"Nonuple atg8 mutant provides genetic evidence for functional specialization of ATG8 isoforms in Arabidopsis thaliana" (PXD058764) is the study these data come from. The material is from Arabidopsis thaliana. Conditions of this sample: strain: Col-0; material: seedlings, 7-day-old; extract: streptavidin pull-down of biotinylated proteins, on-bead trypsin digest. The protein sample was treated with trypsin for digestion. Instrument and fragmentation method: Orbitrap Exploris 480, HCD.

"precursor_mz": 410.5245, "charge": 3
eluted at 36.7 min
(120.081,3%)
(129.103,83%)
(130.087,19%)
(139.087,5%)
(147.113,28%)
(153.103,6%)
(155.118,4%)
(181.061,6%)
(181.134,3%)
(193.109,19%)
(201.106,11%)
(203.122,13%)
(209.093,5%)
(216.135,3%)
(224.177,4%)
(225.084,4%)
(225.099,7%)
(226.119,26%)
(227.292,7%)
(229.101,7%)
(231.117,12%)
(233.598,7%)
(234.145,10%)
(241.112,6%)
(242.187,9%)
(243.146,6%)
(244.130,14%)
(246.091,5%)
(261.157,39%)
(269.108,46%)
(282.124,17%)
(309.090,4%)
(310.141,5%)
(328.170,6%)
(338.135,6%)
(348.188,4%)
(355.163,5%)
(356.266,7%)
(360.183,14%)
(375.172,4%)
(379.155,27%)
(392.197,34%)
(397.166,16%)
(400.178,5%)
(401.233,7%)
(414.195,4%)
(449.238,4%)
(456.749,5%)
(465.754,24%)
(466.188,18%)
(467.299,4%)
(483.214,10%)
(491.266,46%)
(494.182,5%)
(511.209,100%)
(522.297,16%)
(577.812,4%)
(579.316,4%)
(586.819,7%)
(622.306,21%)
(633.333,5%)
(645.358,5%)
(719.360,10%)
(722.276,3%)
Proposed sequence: HMQNPMVMNK
Est. probability: 99%
Modified residues: none; Elemental formula: C50H84N16O14S3; Precursor error: +0.1 ppm; Matched intensity: 67%; Cleavages seen: 8 of 9; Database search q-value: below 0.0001; Observed mass: 1228.552 Da
Peak assignments: 129.103 = y1-H2O, 130.087 = y1-NH3, 147.113 = y1, 201.106 = internal-PM-CO, 203.122 = internal-MV-CO, 229.101 = internal-PM, 231.117 = internal-MV, 241.112 = a2, 243.146 = y2-H2O, 244.130 = y2-NH3, 246.091 = internal-MN, 261.157 = y2, 269.108 = b2, 328.170 = internal-PMV, 360.183 = y6 2+, 375.172 = y3-NH3, 379.155 = b3-H2O, 392.197 = y3, 397.166 = b3, 483.214 = a4, 491.266 = y4, 494.182 = b4-NH3, 511.209 = b4, 622.306 = y5, 719.360 = y6, 722.276 = b6-NH3